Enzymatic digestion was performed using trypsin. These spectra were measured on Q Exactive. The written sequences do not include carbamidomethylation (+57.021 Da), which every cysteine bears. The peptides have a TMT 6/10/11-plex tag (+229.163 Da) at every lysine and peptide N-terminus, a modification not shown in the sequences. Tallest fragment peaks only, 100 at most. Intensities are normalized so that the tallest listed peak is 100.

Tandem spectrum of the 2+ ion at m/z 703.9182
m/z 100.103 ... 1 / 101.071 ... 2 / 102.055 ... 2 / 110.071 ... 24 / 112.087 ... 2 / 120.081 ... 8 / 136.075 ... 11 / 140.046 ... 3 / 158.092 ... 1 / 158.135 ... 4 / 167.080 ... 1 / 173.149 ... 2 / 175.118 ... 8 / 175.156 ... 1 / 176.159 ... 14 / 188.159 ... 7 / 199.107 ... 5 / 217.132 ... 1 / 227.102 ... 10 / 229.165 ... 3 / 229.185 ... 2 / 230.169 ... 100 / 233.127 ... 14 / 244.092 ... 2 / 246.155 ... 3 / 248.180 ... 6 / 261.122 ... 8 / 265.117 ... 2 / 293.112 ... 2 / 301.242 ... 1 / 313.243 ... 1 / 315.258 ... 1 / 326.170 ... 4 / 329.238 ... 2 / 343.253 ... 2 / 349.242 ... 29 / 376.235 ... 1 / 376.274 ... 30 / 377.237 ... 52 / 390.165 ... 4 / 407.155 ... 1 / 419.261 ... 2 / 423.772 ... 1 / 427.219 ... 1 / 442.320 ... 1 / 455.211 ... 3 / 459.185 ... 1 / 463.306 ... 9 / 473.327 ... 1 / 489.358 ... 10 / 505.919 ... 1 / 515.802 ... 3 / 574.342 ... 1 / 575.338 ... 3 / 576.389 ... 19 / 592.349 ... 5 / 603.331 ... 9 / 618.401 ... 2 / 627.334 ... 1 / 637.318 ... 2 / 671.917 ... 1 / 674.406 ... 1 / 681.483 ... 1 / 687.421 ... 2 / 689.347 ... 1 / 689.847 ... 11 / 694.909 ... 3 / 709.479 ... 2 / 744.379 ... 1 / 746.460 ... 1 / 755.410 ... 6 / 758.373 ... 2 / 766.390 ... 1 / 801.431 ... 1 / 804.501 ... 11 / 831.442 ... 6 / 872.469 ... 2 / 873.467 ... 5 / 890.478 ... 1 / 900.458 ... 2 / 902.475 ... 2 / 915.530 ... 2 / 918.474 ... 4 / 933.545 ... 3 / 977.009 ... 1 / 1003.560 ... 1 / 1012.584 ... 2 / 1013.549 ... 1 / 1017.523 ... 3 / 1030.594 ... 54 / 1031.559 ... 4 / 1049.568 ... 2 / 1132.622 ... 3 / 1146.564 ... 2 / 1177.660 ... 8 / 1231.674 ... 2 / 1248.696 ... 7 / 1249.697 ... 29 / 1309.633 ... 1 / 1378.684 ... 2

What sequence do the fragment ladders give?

The precursor has m/z 703.9182 and charge 2+, which gives a neutral mass of 1405.822 Da.

y series | from C-terminus | start H2O + H+ (19.018):
y1 376.274: +357.256 = K(+229.16)
y2 489.358: +113.084 = L/I
y3 576.389: +87.031 = S
y5 804.501: +228.112 = perhaps D + L/I, or E + V, or M + P (order unknown)
y6 933.545: +129.044 = E
y7 1030.594: +97.049 = P
From the end of the y ladder to the whole peptide (MH+): 376.24 = F with the terminal +229.16

b-ion ladder, read starting at the N-terminus, from a single proton (1.007):
b1 377.237: +376.230 = F with the terminal +229.16
b3 603.331: +226.094 = perhaps E + P (order unknown)
b5 831.442: +228.111 = perhaps D + L/I, or E + V, or M + P (order unknown)
b6 918.474: +87.032 = S
b7 1031.559: +113.085 = L/I
Going from the last b ion to the whole peptide (MH+ minus water): 357.26 = K(+229.16)

What the steps support is FPE[228.111 Da]SLK; they leave the rest open. Read L as L or I.

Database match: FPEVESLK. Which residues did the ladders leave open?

The gap of 228.111 is VE, calculated 228.111.
Calculated mass 1405.822 Da; observed 1405.822 Da.

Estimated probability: 99%
Fragment ions: immonium E (102.055), immonium F (120.081), cleaved tag (230.169), internal PEV (326.170), a1 (349.242), y1 (376.274), b1 (377.237), internal PEVE (455.211), y2 (489.358), y7^2+ (515.802), a3 (575.338), y3 (576.389), b3 (603.331), y4-H2O (687.421), parent-H2O^2+ (694.909), y5 (804.501), b5 (831.442), a6 (890.478), b6-H2O (900.458), y6-H2O (915.530), b6 (918.474), y6 (933.545), a7 (1003.560), y7-H2O (1012.584), b7-H2O (1013.549), y7 (1030.594), b7 (1031.559)